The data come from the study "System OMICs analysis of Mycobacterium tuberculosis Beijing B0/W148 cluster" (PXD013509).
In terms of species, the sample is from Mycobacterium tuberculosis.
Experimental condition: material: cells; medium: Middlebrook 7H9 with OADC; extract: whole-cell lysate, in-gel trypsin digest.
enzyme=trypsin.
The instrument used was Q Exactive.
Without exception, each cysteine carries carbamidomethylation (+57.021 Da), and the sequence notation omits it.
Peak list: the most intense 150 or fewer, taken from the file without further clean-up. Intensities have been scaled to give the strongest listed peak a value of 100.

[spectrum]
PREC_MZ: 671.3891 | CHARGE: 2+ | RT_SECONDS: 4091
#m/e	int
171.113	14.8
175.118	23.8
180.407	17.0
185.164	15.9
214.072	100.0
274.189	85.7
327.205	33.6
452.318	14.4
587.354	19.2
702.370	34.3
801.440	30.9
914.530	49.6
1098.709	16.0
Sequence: IGSGLLVDVVDVR (firm, 99%)
PTMs: none; Chemical formula: C59H104N16O19; Precursor error: -2.0 ppm; Protein's organism: Mycobacterium tuberculosis; Measured neutral mass: 1340.764 Da; Order not shown by the fragments: I1-G2, S3-L5, V9-D11
Annotation: b2 171.113, y1 175.118, y2 274.189, y5 587.354, y6 702.370, y7 801.440, y8 914.530